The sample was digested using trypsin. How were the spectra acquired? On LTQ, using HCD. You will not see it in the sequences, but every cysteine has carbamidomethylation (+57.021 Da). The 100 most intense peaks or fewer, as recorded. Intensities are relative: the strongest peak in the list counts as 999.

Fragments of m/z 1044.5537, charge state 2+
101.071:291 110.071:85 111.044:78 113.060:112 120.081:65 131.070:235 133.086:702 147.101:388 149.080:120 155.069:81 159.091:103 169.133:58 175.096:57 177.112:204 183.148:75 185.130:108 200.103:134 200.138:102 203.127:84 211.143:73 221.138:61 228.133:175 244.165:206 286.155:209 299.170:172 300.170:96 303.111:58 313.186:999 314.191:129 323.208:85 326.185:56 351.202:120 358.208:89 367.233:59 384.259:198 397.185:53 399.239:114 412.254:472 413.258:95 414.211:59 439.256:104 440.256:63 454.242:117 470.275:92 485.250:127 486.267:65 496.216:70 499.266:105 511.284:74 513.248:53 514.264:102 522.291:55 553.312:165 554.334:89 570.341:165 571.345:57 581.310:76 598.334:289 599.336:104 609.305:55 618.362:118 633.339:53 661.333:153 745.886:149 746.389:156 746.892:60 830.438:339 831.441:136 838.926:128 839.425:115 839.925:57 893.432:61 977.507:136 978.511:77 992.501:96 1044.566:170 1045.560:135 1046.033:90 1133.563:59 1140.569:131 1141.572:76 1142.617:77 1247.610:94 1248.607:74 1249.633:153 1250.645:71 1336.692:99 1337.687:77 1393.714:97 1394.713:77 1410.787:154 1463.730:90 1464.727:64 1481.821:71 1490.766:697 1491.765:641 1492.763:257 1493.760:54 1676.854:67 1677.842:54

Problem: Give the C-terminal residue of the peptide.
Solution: Residue: lysine (K).

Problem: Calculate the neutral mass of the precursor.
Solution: 2087.093 Da, where the mass equals 2 times (m/z − 1.00728).

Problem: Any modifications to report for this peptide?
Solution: No modifications to list.

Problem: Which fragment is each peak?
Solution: y2+ 244.17, y3+ 358.21, y5+ 618.36, y7+ 830.44, y8+ 977.51, y9+ 1140.57, y11+ 1336.69, y12+ 1393.71, y13+ 1490.77, y13++ 745.89, y14+ 1676.85, y14++ 838.93, b2+ 185.13, b3+ 313.19, b4+ 412.25, b5+ 598.33, b5-NH3+ 581.31, a4+ 384.26, a5+ 570.34, internal-AQV 299.17, internal-PGPV 351.20, internal-QVW 414.21, internal-AQVW 485.25, internal-PGPVY 514.26, internal-PGPVYF 661.33, Q immonium 101.07, F immonium 120.08, W immonium 159.09, b3+ isotope 314.19, b4+ isotope 413.26, a5+ isotope 571.35, b5+ isotope 599.34, y13++ isotope 746.39, y13++ 2nd isotope 746.89, y7+ isotope 831.44, y14++ isotope 839.43, y14++ 2nd isotope 839.93, y8+ isotope 978.51, y9+ isotope 1141.57, y11+ isotope 1337.69, y12+ isotope 1394.71, y13+ isotope 1491.77, y13+ 2nd isotope 1492.76, y13+ 3rd isotope 1493.76

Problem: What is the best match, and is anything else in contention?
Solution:
1. LAQVWPGPVYFPDFLNPK [firm]

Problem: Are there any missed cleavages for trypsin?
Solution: None were missed.